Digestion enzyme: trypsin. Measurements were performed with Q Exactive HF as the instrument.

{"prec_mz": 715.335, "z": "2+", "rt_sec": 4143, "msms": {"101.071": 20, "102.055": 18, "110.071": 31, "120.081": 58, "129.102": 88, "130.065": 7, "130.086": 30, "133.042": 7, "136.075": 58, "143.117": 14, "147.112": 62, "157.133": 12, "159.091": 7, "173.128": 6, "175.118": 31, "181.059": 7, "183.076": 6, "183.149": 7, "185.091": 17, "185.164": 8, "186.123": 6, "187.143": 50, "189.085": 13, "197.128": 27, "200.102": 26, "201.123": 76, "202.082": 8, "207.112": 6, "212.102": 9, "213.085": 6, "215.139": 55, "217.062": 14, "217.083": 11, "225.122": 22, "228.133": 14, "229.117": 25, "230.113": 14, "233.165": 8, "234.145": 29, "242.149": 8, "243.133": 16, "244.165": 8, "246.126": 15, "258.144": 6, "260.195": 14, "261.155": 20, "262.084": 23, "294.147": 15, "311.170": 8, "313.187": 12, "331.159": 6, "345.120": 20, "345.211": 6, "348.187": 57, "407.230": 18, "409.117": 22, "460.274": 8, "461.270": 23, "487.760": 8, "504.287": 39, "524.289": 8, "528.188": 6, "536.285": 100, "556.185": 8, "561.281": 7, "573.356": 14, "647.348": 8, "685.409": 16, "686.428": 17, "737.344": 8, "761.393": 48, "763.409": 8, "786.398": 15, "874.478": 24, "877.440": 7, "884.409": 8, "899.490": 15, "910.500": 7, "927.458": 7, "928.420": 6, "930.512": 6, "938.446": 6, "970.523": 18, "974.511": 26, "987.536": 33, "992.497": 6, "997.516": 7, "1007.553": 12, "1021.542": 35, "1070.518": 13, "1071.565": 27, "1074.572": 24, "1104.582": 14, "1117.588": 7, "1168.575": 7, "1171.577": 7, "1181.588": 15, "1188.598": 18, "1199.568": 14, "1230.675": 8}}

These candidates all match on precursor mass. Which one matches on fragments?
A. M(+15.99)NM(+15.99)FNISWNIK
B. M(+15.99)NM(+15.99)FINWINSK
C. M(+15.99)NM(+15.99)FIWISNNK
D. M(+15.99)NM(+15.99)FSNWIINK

M(+15.99)NM(+15.99)FINWINSK, labeled B.

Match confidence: 99%
Fragment matches:
147.112 y1 +K
234.145 y2 +S
348.187 y3 +N
461.270 y4 +I
647.348 y5 +W
761.393 y6 +N
874.478 y7 +I
1021.542 y8 +F
1168.575 y9 +M(+15.99)
262.084 b2 +M(+15.99)N
409.117 b3 +M(+15.99)
556.185 b4 +F
129.102 y1-H2O
130.086 y1-NH3
331.159 y3-NH3
1104.582 y9-CH4SO
345.120 b3-CH4SO
528.188 a4
561.281 internal FINW
120.081 immonium F
159.091 immonium W
Likely also present: ELDPPNAWVLM(+15.99)K (2+), giving b2 243.133, y2 294.147, y3 407.230, b7 737.344, y6 763.409, y8 974.511, y9 1071.565